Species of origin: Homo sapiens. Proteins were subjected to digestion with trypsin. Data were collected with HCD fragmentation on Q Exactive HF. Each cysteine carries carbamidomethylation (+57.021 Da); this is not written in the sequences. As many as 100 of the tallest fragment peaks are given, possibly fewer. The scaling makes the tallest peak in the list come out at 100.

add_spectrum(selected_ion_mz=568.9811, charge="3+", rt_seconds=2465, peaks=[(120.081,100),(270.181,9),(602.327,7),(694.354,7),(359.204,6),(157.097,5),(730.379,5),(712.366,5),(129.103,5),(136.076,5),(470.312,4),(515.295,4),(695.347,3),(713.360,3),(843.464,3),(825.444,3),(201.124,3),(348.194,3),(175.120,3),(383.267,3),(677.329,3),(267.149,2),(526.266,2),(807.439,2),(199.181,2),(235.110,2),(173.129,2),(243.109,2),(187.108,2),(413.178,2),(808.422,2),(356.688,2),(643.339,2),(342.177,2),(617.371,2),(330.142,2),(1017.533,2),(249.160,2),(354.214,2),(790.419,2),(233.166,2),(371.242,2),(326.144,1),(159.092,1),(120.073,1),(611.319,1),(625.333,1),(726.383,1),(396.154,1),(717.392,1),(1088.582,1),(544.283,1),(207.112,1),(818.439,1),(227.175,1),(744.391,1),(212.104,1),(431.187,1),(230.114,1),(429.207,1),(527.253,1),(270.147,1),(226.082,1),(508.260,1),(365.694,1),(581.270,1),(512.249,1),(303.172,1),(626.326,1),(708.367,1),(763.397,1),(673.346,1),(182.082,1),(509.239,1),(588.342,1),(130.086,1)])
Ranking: {"(carb)-LLIYAASSLQSGVPSR": "fairly high, 90%"}
Modified residues: carbamylation on the N-terminus | Elemental formula: C75H125N21O24 | Calculated monoisotopic mass: 1703.9206 Da | Bonds covered: 11 of 15 | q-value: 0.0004 | Neutral mass: 1703.921 Da | Stretches of unproven order: Y4-A5, G12-V13, P14-S15
Assigned peaks:
* 129.103 = a1
* 136.076 = imm. Y
* 157.097 = b1
* 175.120 = y1
* 212.104 = internal AAS-H2O
* 230.114 = internal AAS
* 270.181 = b2
* 342.177 = y3-NH3
* 348.194 = internal IYA
* 356.688 = y7-H2O(2+)
* 359.204 = y3
* 365.694 = y7(2+)
* 383.267 = b3
* 515.295 = y5
* 602.327 = y6
* 617.371 = b5
* 712.366 = y7-H2O
* 713.360 = y7-NH3
* 730.379 = y7
* 825.444 = y8-H2O
* 843.464 = y8
* 1017.533 = y10
* 1088.582 = y11